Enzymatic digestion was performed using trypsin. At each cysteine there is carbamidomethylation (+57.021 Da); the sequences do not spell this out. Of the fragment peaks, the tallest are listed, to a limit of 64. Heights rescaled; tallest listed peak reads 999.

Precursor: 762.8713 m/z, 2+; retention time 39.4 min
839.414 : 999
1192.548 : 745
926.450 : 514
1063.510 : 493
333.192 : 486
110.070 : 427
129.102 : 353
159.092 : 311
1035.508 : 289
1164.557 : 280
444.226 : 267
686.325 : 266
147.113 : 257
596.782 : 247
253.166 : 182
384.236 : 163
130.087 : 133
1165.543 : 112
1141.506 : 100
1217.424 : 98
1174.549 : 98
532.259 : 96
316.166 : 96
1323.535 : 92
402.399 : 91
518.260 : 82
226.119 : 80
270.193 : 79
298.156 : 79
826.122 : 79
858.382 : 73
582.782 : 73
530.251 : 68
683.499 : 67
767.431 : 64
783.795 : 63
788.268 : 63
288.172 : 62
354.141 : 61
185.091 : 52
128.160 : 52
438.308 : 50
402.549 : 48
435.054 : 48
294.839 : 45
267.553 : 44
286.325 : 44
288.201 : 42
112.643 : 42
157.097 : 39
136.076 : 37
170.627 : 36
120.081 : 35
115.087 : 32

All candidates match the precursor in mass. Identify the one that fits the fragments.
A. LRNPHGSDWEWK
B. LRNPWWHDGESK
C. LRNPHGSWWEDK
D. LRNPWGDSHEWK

D, sequence LRNPWGDSHEWK. Matching the b and y ions to the spectrum gives 9 for A, 5 for B, 4 for C and 13 for D.

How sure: 99%
Peak annotations: 110.070 [imm. H], 129.102 [y1-H2O], 130.087 [y1-NH3], 147.113 [y1], 159.092 [imm. W], 253.166 [b2-NH3], 270.193 [b2], 316.166 [y2-NH3], 333.192 [y2], 354.141 [internal-SHE], 384.236 [b3], 444.226 [y3-H2O], 532.259 [b9++], 596.782 [b10++], 686.325 [y5], 839.414 [b7], 858.382 [y7], 926.450 [b8], 1035.508 [a9], 1063.510 [b9], 1141.506 [y9], 1164.557 [a10], 1174.549 [b10-H2O], 1192.548 [b10]